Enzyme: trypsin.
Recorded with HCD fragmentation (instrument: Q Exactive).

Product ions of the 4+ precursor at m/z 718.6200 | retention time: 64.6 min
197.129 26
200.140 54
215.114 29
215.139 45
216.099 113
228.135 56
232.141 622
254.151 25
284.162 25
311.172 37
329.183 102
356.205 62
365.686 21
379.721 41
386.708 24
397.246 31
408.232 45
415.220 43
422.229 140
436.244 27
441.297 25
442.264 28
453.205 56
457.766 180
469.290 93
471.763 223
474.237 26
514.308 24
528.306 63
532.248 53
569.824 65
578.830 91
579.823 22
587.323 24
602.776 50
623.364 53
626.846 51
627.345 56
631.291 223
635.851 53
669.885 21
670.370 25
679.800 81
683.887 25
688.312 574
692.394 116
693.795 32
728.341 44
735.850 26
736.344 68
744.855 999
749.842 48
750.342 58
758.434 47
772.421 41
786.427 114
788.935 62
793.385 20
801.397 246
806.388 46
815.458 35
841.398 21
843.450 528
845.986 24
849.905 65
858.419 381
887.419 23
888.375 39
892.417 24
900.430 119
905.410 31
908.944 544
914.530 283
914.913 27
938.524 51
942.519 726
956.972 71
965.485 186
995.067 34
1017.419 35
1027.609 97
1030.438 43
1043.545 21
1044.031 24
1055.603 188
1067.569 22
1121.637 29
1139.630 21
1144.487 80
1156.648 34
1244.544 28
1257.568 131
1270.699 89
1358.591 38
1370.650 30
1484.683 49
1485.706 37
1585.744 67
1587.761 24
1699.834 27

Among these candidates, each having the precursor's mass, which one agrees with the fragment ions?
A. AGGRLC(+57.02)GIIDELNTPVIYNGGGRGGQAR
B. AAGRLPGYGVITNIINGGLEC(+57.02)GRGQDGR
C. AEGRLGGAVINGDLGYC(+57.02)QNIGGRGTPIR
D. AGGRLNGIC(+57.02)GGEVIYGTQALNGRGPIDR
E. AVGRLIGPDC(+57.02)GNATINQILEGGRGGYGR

(B)

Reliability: 0.99
Ions assigned: internal-IT-18 197.129, internal-NI-28 200.140, y(2)-17 215.114, internal-IT 215.139, internal-TN 216.099, internal-NI 228.135, y(2) 232.141, internal-ITN-18 311.172, internal-ITN 329.183, b(4) 356.205, b(9)^2 422.229, a(5) 441.297, internal-ITNI 442.264, y(8)^2 453.205, b(5) 469.290, b(10)^2 471.763, internal-PGYGV 474.237, b(11)^2 528.306, y(5) 532.248, b(12)-18^2 569.824, b(12)^2 578.830, internal-PGYGVI 587.323, y(11)^2 602.776, b(7) 623.364, b(13)-18^2 626.846, b(13)-18^2 13C 627.345, y(12)^2 631.291, b(13)^2 635.851, y(13)-17^2 679.800, b(14)-17^2 683.887, y(13)^2 688.312, b(14)^2 692.394, y(7)-17 728.341, y(14)-18^2 735.850, y(14)-17^2 736.344, y(14)^2 744.855, a(8) 758.434, b(8) 786.427, y(15)^2 801.397, a(9) 815.458, b(9) 843.450, y(16)-17^2 849.905, y(16)^2 858.419, y(8)-17 888.375, y(17)-17^2 900.430, y(8) 905.410, y(17)^2 908.944, b(10) 942.519, y(18)-17^2 956.972, y(18)^2 965.485, y(9)-17 1017.419, a(11) 1027.609, b(11) 1055.603, b(12)-17 1139.630, b(12) 1156.648, y(12)-17 1244.544, b(13) 1270.699, y(13)-17 1358.591